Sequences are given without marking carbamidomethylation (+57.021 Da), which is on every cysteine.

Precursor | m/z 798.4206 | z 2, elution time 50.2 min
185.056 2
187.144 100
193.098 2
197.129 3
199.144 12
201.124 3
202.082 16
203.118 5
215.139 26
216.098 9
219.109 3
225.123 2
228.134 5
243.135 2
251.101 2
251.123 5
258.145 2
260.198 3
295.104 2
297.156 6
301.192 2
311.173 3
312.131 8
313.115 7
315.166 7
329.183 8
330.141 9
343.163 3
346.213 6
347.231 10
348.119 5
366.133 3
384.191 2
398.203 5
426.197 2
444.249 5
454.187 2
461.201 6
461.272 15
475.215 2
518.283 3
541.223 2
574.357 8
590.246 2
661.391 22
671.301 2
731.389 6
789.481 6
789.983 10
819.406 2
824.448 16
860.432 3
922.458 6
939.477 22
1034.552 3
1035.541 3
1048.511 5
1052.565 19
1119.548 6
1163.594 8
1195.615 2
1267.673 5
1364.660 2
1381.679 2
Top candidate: TINSQLDYSLNSLK [99%]
PTMs: none; Molecular formula: C69H114N18O25; Matched intensity: 76%; Cleavages seen: 10 of 13; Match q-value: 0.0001; Precursor neutral mass: 1594.827 Da; Stretches of unproven order: T1-I2, S4-Q5, L13-K14
Ion assignments: y2 (260.20), y3 (347.23), y4 (461.27), y5 (574.36), y6 (661.39), y7 (824.45), y8 (939.48), y9 (1052.57), y11 (1267.67), y12 (1381.68), b2 (215.14), b3 (329.18), y4-NH3 (444.25), y8-NH3 (922.46), y9-H2O (1034.55), y9-NH3 (1035.54), y10-NH3 (1163.59), y12-NH3 (1364.66), b2-H2O (197.13), b3-H2O (311.17), b4-H2O (398.20), a2 (187.14), a3 (301.19), internal-SL (201.12), internal-NS (202.08), internal-SQ (216.10), internal-IN (228.13), internal-YS (251.10), internal-INS-H2O (297.16), internal-NSQ-H2O (312.13), internal-INS (315.17), internal-NSQ (330.14), internal-DYS-H2O (348.12), internal-DYS (366.13)

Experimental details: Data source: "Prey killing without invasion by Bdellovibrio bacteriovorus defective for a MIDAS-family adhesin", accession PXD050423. Recorded for this sample: organism: Escherichia coli prey with Bdellovibrio bacteriovorus predator; strain: B. bacteriovorus HD100 Δbd0875 on E. coli S17-1; material: empty bdelloplasts enriched by Percoll gradient; genotype: predator deletion of bd0875 (MIDAS adhesin). For digestion, trypsin was used. The mass spectrometer used was Q Exactive, with HCD as the fragmentation method.